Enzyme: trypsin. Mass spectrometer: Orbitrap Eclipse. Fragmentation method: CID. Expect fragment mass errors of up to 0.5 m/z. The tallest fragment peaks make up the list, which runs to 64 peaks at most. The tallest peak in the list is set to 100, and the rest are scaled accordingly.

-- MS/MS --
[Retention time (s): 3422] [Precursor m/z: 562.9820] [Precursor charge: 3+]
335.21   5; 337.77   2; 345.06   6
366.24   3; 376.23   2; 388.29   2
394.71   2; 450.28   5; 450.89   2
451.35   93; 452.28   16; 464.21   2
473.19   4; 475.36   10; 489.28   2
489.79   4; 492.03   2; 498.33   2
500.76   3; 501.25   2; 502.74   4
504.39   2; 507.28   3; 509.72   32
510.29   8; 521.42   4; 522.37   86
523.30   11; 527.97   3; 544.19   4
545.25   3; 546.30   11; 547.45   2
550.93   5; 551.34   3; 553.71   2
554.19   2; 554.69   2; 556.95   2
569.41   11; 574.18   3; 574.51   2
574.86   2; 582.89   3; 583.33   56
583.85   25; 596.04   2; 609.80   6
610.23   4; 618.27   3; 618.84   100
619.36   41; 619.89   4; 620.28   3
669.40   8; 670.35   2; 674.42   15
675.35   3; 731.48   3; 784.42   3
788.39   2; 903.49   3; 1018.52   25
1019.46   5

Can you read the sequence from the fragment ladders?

The uncharged mass of the precursor at m/z 562.9820 (3+) is 1685.924 Da.

Here is the y series, read from the C-terminus and starting from water plus a proton (19.018):
y1 451.35: +432.33 = K(+304.21)
y2 522.37: +71.02 = A
y3 669.40: +147.03 = F
y4 784.42: +115.02 = D
Interval from the last y ion to the full peptide (MH+): 902.51 = a gap, not read here

Here is the b series, read from the N-terminus and starting from a proton (1.007):
b1 376.23: +375.22 = A with the terminal +304.21
b2 475.36: +99.13 = V
b3 546.30: +70.94 = A
b4 674.42: +128.12 = Q
b5 731.48: +57.06 = G
b7 903.49: +172.01 = tentatively A + T, or D + G, order unknown
b8 1018.52: +115.03 = D
Beyond the last b ion, up to the whole peptide (MH+, less water): 650.40 = a gap, not read here

The steps fix [+304.2071]-AVAQG[172.01 Da]DFAK[+304.2071], where a mass stands for residues that they leave open.

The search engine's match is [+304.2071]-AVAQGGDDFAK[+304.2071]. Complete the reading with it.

172.01 Da is GD, whose residues add up to 172.048.
The whole peptide comes to 1685.923 Da, against 1685.924 measured.

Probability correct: 99%
Fragment ions: 451.35 is y1, 522.37 is y2, 669.40 is y3, 335.21 is y3++, 784.42 is y4, 450.28 is y5++, 507.28 is y7++, 376.23 is b1, 475.36 is b2, 546.30 is b3, 674.42 is b4, 731.48 is b5, 366.24 is b5++, 394.71 is b6++, 903.49 is b7, 1018.52 is b8, 509.72 is b8++, 583.33 is b9++, 618.84 is b10++, 523.30 is y2 isotope, 547.45 is b3 isotope, 670.35 is y3 isotope, 675.35 is b4 isotope, 1019.46 is b8 isotope